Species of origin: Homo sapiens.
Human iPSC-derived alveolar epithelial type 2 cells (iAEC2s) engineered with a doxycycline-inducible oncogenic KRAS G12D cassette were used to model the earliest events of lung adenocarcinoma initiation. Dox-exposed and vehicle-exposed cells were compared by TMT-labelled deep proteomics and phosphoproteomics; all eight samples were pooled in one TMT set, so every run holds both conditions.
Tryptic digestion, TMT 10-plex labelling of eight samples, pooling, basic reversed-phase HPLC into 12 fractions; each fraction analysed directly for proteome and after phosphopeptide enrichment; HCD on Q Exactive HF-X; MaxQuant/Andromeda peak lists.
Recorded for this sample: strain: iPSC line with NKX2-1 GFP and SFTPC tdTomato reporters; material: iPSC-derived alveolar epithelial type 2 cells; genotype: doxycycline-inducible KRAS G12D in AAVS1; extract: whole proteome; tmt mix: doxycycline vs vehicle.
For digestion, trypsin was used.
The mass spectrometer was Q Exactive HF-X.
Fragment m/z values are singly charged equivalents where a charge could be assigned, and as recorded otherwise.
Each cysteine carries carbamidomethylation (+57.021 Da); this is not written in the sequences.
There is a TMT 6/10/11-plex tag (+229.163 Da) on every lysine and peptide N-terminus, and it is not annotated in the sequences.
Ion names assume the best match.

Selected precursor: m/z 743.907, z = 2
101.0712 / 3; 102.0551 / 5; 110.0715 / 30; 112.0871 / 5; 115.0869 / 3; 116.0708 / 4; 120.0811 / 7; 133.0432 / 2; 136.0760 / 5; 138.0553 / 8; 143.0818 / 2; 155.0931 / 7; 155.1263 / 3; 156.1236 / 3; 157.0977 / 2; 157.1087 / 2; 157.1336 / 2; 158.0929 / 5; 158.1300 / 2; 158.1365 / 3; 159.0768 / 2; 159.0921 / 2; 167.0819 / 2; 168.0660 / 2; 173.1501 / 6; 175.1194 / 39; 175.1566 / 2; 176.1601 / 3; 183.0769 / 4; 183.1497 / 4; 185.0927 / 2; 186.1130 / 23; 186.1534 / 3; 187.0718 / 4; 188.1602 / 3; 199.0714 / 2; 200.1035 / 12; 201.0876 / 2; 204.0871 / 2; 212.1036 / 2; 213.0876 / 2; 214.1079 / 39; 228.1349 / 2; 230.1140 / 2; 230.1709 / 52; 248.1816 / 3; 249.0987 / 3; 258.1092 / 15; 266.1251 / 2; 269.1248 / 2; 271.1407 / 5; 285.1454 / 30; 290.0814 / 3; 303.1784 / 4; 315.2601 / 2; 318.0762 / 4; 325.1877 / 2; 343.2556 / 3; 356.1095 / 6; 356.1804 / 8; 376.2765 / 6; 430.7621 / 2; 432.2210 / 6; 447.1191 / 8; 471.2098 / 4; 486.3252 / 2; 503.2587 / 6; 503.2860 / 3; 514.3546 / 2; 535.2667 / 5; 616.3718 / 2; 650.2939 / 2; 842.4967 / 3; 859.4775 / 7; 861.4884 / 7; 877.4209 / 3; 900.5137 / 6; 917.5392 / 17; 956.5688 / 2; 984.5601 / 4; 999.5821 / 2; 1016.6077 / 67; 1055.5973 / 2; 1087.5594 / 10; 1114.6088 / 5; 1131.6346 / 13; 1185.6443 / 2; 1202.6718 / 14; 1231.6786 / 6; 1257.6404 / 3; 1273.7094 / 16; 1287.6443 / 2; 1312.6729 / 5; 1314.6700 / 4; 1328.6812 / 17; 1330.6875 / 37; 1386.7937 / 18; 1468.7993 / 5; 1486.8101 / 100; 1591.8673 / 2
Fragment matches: none
Possible peptides: no reliable match
Precursor neutral mass: 1485.799 Da